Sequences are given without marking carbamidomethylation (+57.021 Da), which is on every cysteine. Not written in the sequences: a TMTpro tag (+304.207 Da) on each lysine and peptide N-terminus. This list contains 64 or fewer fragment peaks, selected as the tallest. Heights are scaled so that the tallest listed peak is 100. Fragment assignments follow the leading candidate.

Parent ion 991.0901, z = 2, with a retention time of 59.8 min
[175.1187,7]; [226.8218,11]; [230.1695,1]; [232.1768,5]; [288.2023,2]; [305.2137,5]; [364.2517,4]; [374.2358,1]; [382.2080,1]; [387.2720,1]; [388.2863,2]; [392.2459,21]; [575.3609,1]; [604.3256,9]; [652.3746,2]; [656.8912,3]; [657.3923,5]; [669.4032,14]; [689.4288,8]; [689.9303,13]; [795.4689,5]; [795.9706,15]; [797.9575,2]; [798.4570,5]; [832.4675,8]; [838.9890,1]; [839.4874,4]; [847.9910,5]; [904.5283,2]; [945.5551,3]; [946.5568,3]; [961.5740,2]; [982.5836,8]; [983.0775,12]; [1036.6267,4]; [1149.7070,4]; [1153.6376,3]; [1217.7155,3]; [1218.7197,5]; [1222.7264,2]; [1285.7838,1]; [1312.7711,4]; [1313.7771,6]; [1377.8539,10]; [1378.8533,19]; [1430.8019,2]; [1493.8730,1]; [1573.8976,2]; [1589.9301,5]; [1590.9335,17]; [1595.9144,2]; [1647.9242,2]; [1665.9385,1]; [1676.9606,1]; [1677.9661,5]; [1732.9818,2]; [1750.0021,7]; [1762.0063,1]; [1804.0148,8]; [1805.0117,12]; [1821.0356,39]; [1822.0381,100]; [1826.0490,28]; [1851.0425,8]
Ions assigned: 175.1187: y1, 288.2023: y2, 387.2720: y3, 669.4032: y6, 832.4675: y7, 945.5551: y8, 1377.8539: y9, 689.4288: y9^2, 1589.9301: y11, 795.4689: y11^2, 392.2459: b1, 604.3256: b3, 1036.6267: b4, 1149.7070: b5, 1312.7711: b6, 656.8912: b6^2, 797.9575: b9^2, 652.3746: y6-17, 1676.9606: b10-17, 364.2517: a1, 982.5836: p-17^2, 382.2080: internal PGQV, 305.2137: tag ion, 689.9303: y9^2 13C, 946.5568: y8 13C, 983.0775: p-17^2 13C, 1313.7771: b6 13C
Leading candidate: SPDKIYPGQVLR
How sure: secure
Modified residues: only the fixed ones; Chemical formula: C78[13C]14H151N19[15N]4O24; Calculated mass: 1980.1653 Da; Explained intensity: 33%; Bonds covered: 8 of 11; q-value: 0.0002; Observed mass: 1980.166 Da; Order not fixed by the main ion series: P2-D3, P7-Q9

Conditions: The protease used was trypsin. Data were collected on Orbitrap Fusion Lumos.